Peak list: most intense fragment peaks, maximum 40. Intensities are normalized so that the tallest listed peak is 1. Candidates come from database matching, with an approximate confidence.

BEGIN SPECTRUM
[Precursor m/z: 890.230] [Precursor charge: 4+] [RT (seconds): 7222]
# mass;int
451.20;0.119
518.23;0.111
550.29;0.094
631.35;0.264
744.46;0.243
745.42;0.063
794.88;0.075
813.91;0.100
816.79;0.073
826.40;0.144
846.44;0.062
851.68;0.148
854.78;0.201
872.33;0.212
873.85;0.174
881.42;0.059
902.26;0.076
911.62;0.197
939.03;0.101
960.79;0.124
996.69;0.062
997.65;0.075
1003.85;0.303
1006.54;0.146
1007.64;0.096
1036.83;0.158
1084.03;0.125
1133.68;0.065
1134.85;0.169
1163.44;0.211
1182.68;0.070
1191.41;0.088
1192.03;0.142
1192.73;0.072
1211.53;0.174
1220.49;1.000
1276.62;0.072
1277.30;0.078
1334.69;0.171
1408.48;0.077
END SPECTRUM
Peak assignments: y1 451.20, b2 518.23, y2 550.29, b3 631.35, b4 744.46, b4 iso1 745.42, y4 826.40, b13^2 846.44, y6 996.69, b6 1006.54, b6 iso1 1007.64, y16^2 1084.03, y17^2 1134.85, y18^2 1163.44, y19-H2O^2 1182.68, y19^2 1192.03, y20-NH3^2 or y20-H2O^2 1211.53, y20^2 1220.49, y21^2 1276.62
Match: [TMTpro]-NVLIFDLGGGTFDVSILTIEDGIFEVK[TMTpro] + a calcium ion in place of two protons (+37.947 Da) (site open), 90%

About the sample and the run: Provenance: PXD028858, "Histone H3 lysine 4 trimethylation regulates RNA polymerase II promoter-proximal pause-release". The biological source of the sample is Mus musculus. Conditions of this sample: strain: E14 embryonic stem cells, DPY30-mAID; material: cells; extract: immunoprecipitate; mixed conditions: vehicle (DMSO) 0 h and auxin 8 h; anti-RNA polymerase II and IgG control pull-downs. enzyme=trypsin. Fragmentation: CID; instrument: Orbitrap Fusion Lumos. The fragment scans are low resolution (about ±0.5 m/z).